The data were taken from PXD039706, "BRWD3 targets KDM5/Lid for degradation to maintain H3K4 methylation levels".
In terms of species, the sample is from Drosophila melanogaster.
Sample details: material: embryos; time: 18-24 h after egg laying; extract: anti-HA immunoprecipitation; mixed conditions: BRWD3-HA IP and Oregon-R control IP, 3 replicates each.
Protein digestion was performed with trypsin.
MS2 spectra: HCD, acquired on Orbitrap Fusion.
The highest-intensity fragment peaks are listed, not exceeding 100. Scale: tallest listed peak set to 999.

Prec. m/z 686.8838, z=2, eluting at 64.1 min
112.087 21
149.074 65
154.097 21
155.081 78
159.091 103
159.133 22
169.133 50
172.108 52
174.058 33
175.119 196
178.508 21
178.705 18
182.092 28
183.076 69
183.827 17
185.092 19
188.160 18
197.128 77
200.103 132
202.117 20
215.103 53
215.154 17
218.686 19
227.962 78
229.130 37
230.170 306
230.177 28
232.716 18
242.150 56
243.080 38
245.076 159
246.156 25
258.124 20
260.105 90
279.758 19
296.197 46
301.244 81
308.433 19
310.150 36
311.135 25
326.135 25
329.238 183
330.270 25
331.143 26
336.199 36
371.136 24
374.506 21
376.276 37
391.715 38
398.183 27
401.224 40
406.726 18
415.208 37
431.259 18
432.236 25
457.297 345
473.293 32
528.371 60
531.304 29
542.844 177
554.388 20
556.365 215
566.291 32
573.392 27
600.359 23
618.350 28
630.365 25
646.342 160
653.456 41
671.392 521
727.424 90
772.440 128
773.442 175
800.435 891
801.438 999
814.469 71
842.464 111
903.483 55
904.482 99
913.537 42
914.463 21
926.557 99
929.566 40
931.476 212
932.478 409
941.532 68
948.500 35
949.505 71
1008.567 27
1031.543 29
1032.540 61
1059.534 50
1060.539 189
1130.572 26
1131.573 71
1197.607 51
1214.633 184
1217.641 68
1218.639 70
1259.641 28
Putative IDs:
#1 (ac)-MDK(tmt)PVVWAR | 90%
Mods: acetylation on the N-terminus and a TMT 6/10/11-plex tag on K3
Theoretical neutral mass: 1371.7536 Da
Precursor mass error: -0.4 ppm
Matched intensity: 18%
Bond coverage: 7 of 8
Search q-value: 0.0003
Organism: Drosophila melanogaster
Precursor neutral mass: 1371.753 Da
Stretches of unproven order: P4-V5
Peak identities: 112.09: Imm-R-NH3; 159.09: Imm-W; 174.06: b1; 175.12: y1; 229.13: y2-NH3; 230.17: tag ion; 246.16: y2; 415.21: y3-NH3; 432.24: y3; 531.30: y4; 542.84: y7²⁺; 600.36: y8²⁺; 618.35: a3; 646.34: b3; 727.42: y6; 814.47: a5; 842.46: b5; 913.54: a6; 941.53: b6